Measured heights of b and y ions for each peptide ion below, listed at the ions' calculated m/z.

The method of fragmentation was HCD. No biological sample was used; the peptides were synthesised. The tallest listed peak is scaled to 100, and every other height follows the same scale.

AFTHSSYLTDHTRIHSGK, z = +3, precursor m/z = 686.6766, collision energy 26
147.1128 14 y1
204.1343 14 y2
219.1128 26 b2
291.1663 20 y3
320.1605 17 b3
457.2194 28 b4
468.2621 42 y8(2+)
757.8892 39 y13(2+)
801.4052 100 y14(2+)
869.9346 80 y15(2+)
920.4584 44 y16(2+)
935.5170 17 y8

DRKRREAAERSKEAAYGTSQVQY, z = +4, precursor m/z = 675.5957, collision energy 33
182.0812 20 y1
310.1397 25 y2
356.7199 9 b5(2+)
409.2082 5 y3
585.6505 2 b15(3+)
640.0049 6 b16(3+)
659.0121 12 b17(3+)
678.3661 8 b11(2+)
692.6946 17 b18(3+)
721.7053 30 b19(3+)
764.3915 100 b20(3+)
797.4143 33 b21(3+)
840.1005 4 b22(3+)
1146.0836 5 b20(2+)

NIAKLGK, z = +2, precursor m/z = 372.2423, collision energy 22
147.1128 3 y1
204.1343 3 y2
228.1343 24 b2
299.1714 3 b3
315.2209 10 y6(2+)
317.2183 7 y3
445.3133 5 y4
516.3504 100 y5
629.4344 4 y6

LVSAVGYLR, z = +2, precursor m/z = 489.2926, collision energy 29
175.1190 3 y1
213.1598 18 b2
288.2030 1 y2
300.1918 3 b3
304.1818 1 y5(2+)
371.2289 3 b4
451.2664 2 y3
470.2973 1 b5
508.2878 20 y4
607.3562 15 y5
678.3933 9 y6
765.4254 100 y7
864.4938 6 y8

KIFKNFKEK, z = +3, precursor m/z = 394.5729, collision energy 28
147.1128 20 y1
242.1863 4 b2
259.1785 2 b4(2+)
333.1845 7 y5(2+)
397.2320 24 y6(2+)
404.2504 20 y3
453.7816 2 b7(2+)
470.7662 100 y7(2+)
517.3497 6 b4
518.3029 20 b8(2+)
527.3082 96 y8(2+)
551.3188 31 y4
665.3617 61 y5
778.4610 4 b6
793.4567 37 y6
940.5251 20 y7

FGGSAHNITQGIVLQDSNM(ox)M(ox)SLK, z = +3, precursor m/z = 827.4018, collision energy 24
147.1128 17 y1
205.0972 1 b2
260.1969 7 y2
262.1186 1 b3
347.2289 11 y3
420.1878 1 b5
421.6910 1 y7(2+)
443.2143 1 b9(2+)
479.2044 2 y8(2+)
494.2643 9 y4
507.2436 8 b10(2+)
535.7543 99 b11(2+)
543.2337 22 y9(2+)
557.2466 3 b6
592.2964 100 b12(2+)
599.7758 38 y10(2+)
641.2997 14 y5
641.8306 89 b13(2+)
649.3099 15 y11(2+)
671.2896 3 b7
698.3726 18 b14(2+)
705.8520 4 y12(2+)
734.3627 2 y13(2+)
755.3427 13 y6
762.4019 7 b15(2+)
784.3737 16 b8
798.3920 3 y14(2+)
819.9153 6 b16(2+)
842.3746 37 y7
848.9158 2 y15(2+)
863.4314 2 b17(2+)
885.4213 9 b9
920.4528 1 b18(2+)
957.4016 79 y8
993.9705 4 b19(2+)
1013.4799 13 b10
1031.0088 1 y18(2+)
1070.5013 39 b11
1085.4602 69 y9
1111.0043 2 b21(2+)
1138.5541 1 y21(2+)
1167.5463 3 b22(2+)
1183.5854 48 b12
1198.5442 51 y10
1282.6538 33 b13
1297.6127 24 y11
1395.7379 11 b14
1410.6967 1 y12
1467.7181 2 y13
1523.7965 1 b15